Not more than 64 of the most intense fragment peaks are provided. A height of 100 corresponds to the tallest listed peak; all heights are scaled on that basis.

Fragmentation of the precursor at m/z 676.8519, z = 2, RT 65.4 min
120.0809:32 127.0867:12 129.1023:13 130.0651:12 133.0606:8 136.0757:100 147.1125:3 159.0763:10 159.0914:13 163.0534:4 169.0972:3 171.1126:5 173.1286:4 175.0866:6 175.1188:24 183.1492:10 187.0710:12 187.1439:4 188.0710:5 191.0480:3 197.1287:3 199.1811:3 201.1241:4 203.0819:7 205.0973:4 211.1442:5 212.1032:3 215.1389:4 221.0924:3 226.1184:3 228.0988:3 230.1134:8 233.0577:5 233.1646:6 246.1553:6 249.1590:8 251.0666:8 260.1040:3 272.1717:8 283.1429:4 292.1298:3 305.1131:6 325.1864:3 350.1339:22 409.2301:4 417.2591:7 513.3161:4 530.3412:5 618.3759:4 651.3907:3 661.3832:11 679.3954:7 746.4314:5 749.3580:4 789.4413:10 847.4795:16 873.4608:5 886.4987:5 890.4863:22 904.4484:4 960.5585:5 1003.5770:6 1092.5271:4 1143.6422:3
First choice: DAYITQMIK(carb)AR
Assignment confidence: probable
Calculated monoisotopic mass: 1351.6918 Da | Cleavages seen: 9 of 10 | Order not fixed by the main ion series: D1-A2
Identified fragments:
Y immonium	136.0757
a2	159.0763
y1	175.1188
b2	187.0710
internal-IT-CO	187.1439
internal-IT-H2O	197.1287
internal-TQ-H2O	212.1032
internal-IT	215.1389
internal-TQ	230.1134
y2	246.1553
internal-QM	260.1040
b3	350.1339
y3	417.2591
y4-NH3	513.3161
y4	530.3412
y5	661.3832
y6	789.4413
y7-NH3	873.4608
y7	890.4863
y8	1003.5770

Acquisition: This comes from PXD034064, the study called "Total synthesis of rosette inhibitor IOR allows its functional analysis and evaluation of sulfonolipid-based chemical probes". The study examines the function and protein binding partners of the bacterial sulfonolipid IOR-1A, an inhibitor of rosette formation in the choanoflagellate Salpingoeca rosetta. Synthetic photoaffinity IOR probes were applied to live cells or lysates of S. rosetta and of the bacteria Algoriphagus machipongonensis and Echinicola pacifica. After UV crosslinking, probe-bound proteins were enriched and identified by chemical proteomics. Proteins were proteolysed with trypsin.